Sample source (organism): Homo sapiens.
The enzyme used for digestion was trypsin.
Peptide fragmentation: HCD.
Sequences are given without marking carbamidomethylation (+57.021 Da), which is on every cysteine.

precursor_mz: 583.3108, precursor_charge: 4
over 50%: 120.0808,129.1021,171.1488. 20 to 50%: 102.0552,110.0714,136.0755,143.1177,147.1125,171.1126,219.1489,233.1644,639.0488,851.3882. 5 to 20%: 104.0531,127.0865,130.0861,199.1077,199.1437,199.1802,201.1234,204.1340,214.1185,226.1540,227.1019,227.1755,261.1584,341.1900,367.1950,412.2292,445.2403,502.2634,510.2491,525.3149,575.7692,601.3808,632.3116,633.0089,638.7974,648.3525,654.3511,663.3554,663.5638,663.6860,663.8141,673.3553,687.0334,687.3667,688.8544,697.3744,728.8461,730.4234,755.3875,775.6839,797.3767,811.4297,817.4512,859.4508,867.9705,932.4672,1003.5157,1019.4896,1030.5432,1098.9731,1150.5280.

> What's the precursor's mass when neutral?
From (m/z − 1.00728) × 4 we get 2329.214 Da.

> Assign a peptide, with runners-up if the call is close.
- VVNGPEILN(deam)KYVGESEANIRK, probability 0.90
- VVN(deam)GPEILNKYVGESEANIRK, probability 0.05
Too few site-determining ions to place the modification firmly.

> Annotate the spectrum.
y1 147.1125
y5 601.3808
y6 730.4234
y7 817.4512
y9 1003.5157
y9^2 502.2634
y12^2 697.3744
y14^2 811.4297
y15^2 867.9705
y17^3 654.3511
y18^3 673.3553
b2 199.1437
y1-H2O 129.1021
y1-NH3 130.0861
y12-NH3^2 688.8544
y15-NH3^2 859.4508
a2 171.1488
immonium E 102.0552
immonium Y 136.0755

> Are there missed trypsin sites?
2 skipped, after K10 and R20.

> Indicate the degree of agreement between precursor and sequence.
From the calculated m/z, 583.3142, an error of -5.9 ppm follows.